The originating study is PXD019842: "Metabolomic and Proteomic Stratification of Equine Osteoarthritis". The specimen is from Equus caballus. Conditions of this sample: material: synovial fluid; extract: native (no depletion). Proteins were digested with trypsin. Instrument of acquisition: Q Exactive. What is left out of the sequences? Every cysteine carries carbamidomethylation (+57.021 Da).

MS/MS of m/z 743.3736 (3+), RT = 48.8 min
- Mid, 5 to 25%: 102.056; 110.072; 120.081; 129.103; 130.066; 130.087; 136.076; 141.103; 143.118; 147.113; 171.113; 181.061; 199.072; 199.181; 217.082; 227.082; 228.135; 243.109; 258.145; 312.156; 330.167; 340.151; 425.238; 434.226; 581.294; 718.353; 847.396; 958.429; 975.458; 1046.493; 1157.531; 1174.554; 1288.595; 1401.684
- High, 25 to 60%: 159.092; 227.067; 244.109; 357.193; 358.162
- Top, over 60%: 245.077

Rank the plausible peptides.
* EDLIWGLLNQAQEHFGTEK - very high, 99%

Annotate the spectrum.
102.056 a1
110.072 imm. H
120.081 imm. F
129.103 y1-H2O
130.087 y1-NH3
143.118 int(GL-CO)
147.113 y1
159.092 imm. W
171.113 int(GL)
217.082 a2
227.067 b2-H2O
228.135 int(LN)
243.109 int(NQ)
244.109 int(WG)
245.077 b2
258.145 y2-H2O
330.167 a3
340.151 b3-H2O
357.193 int(IWG)
358.162 b3
434.226 y4
581.294 y5
718.353 y6
847.396 y7
958.429 y8-NH3
975.458 y8
1046.493 y9
1157.531 y10-NH3
1174.554 y10
1288.595 y11
1401.684 y12

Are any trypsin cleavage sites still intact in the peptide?
None were missed.

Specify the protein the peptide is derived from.
Serotransferrin (TF, P27425), residues 281 to 299 (not unique: other genes encoding it, 1).